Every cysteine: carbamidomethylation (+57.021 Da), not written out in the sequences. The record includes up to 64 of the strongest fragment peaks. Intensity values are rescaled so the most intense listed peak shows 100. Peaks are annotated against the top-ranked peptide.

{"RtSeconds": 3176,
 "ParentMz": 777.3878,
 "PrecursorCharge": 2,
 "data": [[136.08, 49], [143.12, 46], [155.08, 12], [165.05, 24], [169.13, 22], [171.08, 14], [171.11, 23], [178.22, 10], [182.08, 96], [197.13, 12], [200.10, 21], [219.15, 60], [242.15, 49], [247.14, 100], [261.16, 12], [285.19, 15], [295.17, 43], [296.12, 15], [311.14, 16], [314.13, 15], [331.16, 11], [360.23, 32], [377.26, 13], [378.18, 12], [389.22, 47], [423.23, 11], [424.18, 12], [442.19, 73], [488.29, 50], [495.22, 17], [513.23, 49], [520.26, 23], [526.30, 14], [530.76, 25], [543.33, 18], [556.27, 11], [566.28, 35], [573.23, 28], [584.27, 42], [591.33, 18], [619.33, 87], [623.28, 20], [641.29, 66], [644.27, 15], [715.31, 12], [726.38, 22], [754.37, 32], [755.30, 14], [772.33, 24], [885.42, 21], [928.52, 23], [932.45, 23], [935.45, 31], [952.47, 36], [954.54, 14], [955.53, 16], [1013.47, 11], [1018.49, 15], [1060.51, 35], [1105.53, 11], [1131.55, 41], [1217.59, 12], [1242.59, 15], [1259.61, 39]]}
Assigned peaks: 182.08 = y1 +Y, 295.17 = y2 +L, 423.23 = y4 +AG, 935.45 = y9, 247.14 = b2 +VF, 360.23 = b3 +L, 488.29 = b4 +Q, 619.33 = b5 +M, 932.45 = b8 +PSE, 1060.51 = b9 +Q, 1131.55 = b10 +A, 1259.61 = b12 +AG, 1242.59 = b12-NH3, 219.15 = a2, 591.33 = a5, 200.10 = internal AAG, 242.15 = internal AGL, 296.12 = internal PSE-H2O, 314.13 = internal PSE, 389.22 = internal FLQ, 442.19 = internal PSEQ, 513.23 = internal PSEQA, 520.26 = internal FLQM, 584.27 = internal PSEQAA, 136.08 = Imm-Y
Candidate sequences: {"VFLQMPSEQAAGLY": "99%"}
Mods: none
Chemical formula: C71H108N16O21S
Precursor error: +1.0 ppm
Share of listed intensity explained: 58%
Backbone bonds with an ion: 9 of 13
Source protein: Collagen alpha-1(VIII) chain (COL8A1, P27658)
Residues: 714-727
Protein's organism: Homo sapiens
Precursor neutral mass: 1552.761 Da
Peptide ends: one end was not made by the enzyme

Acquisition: Taxonomy: Homo sapiens. Digestion was done with trypsin. The instrument in this experiment was Orbitrap Fusion Lumos; ions were fragmented by HCD.